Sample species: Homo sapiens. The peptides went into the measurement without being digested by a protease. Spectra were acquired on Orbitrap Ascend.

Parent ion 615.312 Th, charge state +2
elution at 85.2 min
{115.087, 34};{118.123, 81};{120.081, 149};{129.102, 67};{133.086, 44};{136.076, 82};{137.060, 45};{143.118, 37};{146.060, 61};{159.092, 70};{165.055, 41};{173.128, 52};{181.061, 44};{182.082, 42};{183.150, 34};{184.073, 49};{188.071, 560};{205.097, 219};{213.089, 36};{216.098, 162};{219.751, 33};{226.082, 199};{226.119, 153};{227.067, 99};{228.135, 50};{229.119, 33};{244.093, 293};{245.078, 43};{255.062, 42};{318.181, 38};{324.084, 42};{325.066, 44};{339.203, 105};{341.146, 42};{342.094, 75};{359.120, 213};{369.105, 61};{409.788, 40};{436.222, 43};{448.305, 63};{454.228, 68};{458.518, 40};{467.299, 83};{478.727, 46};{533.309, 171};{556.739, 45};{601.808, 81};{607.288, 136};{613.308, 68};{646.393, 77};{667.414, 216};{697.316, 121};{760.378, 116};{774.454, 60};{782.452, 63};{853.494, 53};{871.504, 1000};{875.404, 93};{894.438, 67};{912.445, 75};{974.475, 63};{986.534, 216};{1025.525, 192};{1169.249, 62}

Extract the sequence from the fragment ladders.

Charge 2+ and m/z 615.312 put the neutral mass of the precursor at 1228.609 Da.

Reading from the C-terminal end, the y series starts at water plus a proton (19.018):
y1 205.097: +186.079 = W
y2 318.181: +113.084 = L/I
y4 533.309: +215.128 = a mass that would fit K + S
y5 646.393: +113.084 = L/I
y6 774.454: +128.061 = Q
y7 871.504: +97.050 = P
y8 986.534: +115.030 = D
The last y ion falls 243.08 short of MH+, which corresponds to a mass that would fit D + Q, or E + N, or G + W

b series, read from the N-terminus, beginning at a proton (1.007):
b2 244.093: +243.086 = a mass that would fit D + Q, or E + N, or G + W
b3 359.120: +115.027 = D
b(n) 697.316: +338.196 = an unresolved gap
b(n) 912.445: +215.129 = a mass that would fit K + S
b(n) 1025.525: +113.080 = L/I
From the last b ion up to MH+ less water: 186.08 = W

The steps fix [243.086]DPQL[215.129]LW, where a mass stands for residues that they leave open. L stands for leucine or isoleucine, which have the same mass.

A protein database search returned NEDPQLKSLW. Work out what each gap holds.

- NE: calculated 243.086, observed 243.086
- KS: calculated 215.127, observed 215.129
Its calculated mass is 1228.609 Da, and the precursor gives 1228.609.

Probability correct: 99%
Peak labels: 871.504 y7 | 244.093 b2 | 205.097 y1 | 667.414 int(PQLKSL) | 986.534 y8 | 359.120 b3 | 226.082 b2-H2O | 1025.525 b9 | 533.309 y4 | 216.098 a2 | 226.119 int(PQ) | 697.316 b6 | 339.203 int(PQL) | 227.067 b2-NH3 | 467.299 int(PQLK) | 646.393 y5 | 342.094 b3-NH3 | 912.445 b8 | 159.092 imm. W | 454.228 int(DPQL) | 894.438 b8-H2O | 774.454 y6 | 853.494 y7-H2O | 245.078 int(ED) | 341.146 int(DPQ) | 318.181 y2 | 213.089 int(DP)